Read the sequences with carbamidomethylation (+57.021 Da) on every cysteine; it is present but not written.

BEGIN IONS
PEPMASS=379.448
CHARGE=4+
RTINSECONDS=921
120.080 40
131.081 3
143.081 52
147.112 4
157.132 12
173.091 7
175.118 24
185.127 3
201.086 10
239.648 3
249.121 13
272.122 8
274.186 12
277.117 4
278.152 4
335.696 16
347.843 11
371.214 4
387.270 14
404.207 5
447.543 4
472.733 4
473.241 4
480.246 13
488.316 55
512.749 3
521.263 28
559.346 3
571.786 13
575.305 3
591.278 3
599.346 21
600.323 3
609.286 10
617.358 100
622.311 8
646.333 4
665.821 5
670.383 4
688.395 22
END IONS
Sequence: LASTTPHAEEFRR
Confidence: firm, 99%
Molecular formula: C65H103N21O21
Calculated mass: 1513.7637 Da
Matched intensity: 29%
Bond coverage: 8 of 12
Source protein: DreBriN 1/DreBriN-like (Where Drebrin is from Developmentally REgulated BRaIN protein) family homolog (dbn-1, Q9XUT0)
Position in protein: 94-106
Protein's organism: Caenorhabditis elegans
Order not fixed by the main ion series: L1-A2, A8-E10, F11-R12
Explained peaks:
| m/z | ion |
|---|---|
| 120.080 | F immonium |
| 521.263 | y8++ |
| 175.118 | y1 |
| 571.786 | y9++ |
| 157.132 | a2 |
| 347.843 | y8+++ |
| 622.311 | y10++ |
| 665.821 | y11++ |
| 404.207 | y6++ |
| 472.733 | y7++ |
| 185.127 | b2 |
| 512.749 | y8-NH3++ |
| 239.648 | y3++ |

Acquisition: Sample species: Caenorhabditis elegans. The sample: material: embryos; treatment: heat stress (26 °C); extract: GFP-Trap immunoprecipitation. Digestion of the proteins employed trypsin. Run on Orbitrap Exploris 480, fragmented with HCD.